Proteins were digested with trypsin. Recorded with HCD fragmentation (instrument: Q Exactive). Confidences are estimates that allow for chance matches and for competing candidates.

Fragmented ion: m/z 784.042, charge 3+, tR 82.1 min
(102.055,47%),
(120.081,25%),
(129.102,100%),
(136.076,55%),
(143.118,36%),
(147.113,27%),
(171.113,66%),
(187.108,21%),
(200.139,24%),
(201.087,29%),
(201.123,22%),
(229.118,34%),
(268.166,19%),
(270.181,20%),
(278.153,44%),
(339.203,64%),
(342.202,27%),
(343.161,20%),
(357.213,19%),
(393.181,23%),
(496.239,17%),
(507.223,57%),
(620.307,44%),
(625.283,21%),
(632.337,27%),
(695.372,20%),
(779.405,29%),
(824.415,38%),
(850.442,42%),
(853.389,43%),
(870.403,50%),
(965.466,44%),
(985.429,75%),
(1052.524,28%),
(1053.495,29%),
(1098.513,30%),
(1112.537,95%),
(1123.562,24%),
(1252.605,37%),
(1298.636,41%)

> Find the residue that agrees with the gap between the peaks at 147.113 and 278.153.
Taking the difference yields 131.040, in agreement with methionine (M), residue mass 131.040.

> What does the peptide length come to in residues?
Length: 21 residues.

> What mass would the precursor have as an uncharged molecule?
Subtract 1.00728 from the m/z and multiply the result by 3: 2349.104 Da.

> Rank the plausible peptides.
* KAPPTAEELDAELDSYINDMK (confidence 99%)

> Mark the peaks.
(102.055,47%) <imm E>,
(120.081,25%) <n/a>,
(129.102,100%) <y1-H2O>,
(136.076,55%) <imm Y>,
(143.118,36%) <n/a>,
(147.113,27%) <y1>,
(171.113,66%) <n/a>,
(187.108,21%) <n/a>,
(200.139,24%) <b2>,
(201.087,29%) <internal AE>,
(201.123,22%) <internal LD-CO>,
(229.118,34%) <internal LD>,
(268.166,19%) <n/a>,
(270.181,20%) <n/a>,
(278.153,44%) <y2>,
(339.203,64%) <n/a>,
(342.202,27%) <n/a>,
(343.161,20%) <internal IND>,
(357.213,19%) <n/a>,
(393.181,23%) <y3>,
(496.239,17%) <internal PPTAE>,
(507.223,57%) <y4>,
(620.307,44%) <y5>,
(625.283,21%) <internal PPTAEE>,
(632.337,27%) <n/a>,
(695.372,20%) <b7>,
(779.405,29%) <n/a>,
(824.415,38%) <b8>,
(850.442,42%) <n/a>,
(853.389,43%) <n/a>,
(870.403,50%) <y7>,
(965.466,44%) <n/a>,
(985.429,75%) <y8>,
(1052.524,28%) <b10>,
(1053.495,29%) <n/a>,
(1098.513,30%) <y9>,
(1112.537,95%) <n/a>,
(1123.562,24%) <b11>,
(1252.605,37%) <b12>,
(1298.636,41%) <n/a>